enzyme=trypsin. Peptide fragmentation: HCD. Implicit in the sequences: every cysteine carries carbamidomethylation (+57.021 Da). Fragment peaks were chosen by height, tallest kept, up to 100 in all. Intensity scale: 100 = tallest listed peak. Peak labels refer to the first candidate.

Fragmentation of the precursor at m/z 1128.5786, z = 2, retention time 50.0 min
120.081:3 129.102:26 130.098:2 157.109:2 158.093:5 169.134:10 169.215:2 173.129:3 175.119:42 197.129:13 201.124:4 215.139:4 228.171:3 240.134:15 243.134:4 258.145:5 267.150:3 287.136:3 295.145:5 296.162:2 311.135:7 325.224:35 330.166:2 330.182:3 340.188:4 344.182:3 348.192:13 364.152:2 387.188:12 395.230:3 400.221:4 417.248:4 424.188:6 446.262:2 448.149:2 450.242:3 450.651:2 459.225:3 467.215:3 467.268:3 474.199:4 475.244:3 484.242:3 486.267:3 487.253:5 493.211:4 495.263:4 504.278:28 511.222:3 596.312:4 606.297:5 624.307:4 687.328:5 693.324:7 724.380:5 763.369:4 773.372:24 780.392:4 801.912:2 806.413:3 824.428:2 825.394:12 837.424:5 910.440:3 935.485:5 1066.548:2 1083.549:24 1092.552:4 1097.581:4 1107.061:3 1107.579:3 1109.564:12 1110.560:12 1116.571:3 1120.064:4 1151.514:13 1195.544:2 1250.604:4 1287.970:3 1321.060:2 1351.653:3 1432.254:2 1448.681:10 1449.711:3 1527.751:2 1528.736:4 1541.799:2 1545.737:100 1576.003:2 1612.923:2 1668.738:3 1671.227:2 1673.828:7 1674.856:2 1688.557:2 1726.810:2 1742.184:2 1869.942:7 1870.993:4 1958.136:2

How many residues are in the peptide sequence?
Its length is 20 residues.

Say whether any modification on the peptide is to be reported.
Yes - carbamylation on the N-terminus.

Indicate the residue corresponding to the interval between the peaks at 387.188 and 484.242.
Observed difference: 97.054. Matching residue: proline (P). Residue mass: 97.053.

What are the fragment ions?
y_1-H2O at 157.109, y_1-NH3 at 158.093, int(PV-CO) at 169.134, int(TV-CO) at 173.129, y_1 at 175.119, int(PV) at 197.129, int(TV) at 201.124, int(LE-CO) at 215.139, int(VK) at 228.171, b_2-H2O at 240.134, int(LE) at 243.134, b_2 at 258.145, int(PPT) at 296.162, int(PVK) at 325.224, int(LEP) at 340.188, b_3 at 387.188, int(PPTV) at 395.230, b_4 at 484.242, y_14++ at 773.372, y_7 at 825.394, y_15++ at 837.424, y_17++ at 935.485, prec-NH3++ at 1120.064, y_10 at 1151.514, y_11 at 1250.604, y_12 at 1351.653, y_13 at 1448.681, y_14-H2O at 1527.751, y_14-NH3 at 1528.736, y_14 at 1545.737, y_15 at 1673.828, y_17 at 1869.942

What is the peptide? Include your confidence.
#1 [Carbamyl]-TLEPVKPPTVPNDYMTSPAR	probable

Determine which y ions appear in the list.
y1, y7, y10, y11, y12, y13, y14, y15 and y17.

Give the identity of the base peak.
The ion at m/z 1545.737 is y_14, corresponding to the last 14 residues (PPTVPNDYMTSPAR), charge 1+.

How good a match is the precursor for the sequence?
Calculated m/z: 1128.5701; error: +7.5 ppm.

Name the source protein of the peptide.
Abl interactor 1 (ABI1, Q8IZP0), residues 200 to 219.